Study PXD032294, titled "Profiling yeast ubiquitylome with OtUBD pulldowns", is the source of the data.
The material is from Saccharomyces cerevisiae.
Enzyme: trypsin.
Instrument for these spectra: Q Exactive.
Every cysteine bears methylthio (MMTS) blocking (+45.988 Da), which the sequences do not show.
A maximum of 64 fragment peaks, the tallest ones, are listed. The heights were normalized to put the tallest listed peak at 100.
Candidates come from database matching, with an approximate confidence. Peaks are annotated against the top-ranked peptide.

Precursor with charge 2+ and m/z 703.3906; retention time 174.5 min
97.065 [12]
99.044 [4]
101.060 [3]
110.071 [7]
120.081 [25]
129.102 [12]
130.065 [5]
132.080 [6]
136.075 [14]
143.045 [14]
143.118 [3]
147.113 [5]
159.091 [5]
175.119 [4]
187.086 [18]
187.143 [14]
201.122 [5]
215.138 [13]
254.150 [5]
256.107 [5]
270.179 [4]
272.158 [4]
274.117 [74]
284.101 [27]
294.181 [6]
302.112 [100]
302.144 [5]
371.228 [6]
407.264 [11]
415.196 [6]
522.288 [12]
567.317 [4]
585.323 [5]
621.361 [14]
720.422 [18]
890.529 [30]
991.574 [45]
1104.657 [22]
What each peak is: 120.081 [immonium F]; 129.102 [y1-H2O]; 147.113 [y1]; 159.091 [immonium W]; 187.143 [int(IT-CO)]; 215.138 [int(IT)]; 254.150 [int(ITG-H2O)]; 270.179 [int(GIV)]; 272.158 [int(ITG)]; 274.117 [a2]; 284.101 [b2-H2O]; 294.181 [y2]; 302.112 [b2]; 371.228 [int(TGIV)]; 407.264 [y3]; 415.196 [b3]; 522.288 [y4]; 621.361 [y5]; 720.422 [y6]; 890.529 [y8]; 991.574 [y9]; 1104.657 [y10]
Best candidate: DWITGIVVDLFK (very strong)
Formula: C68H104N14O18
Calculated mass: 1404.7653 Da
Error: +1.0 ppm
Matched intensity: 80%
Species: Saccharomyces cerevisiae
Neutral mass: 1404.767 Da
Stretches of unproven order: D1-W2, G5-I6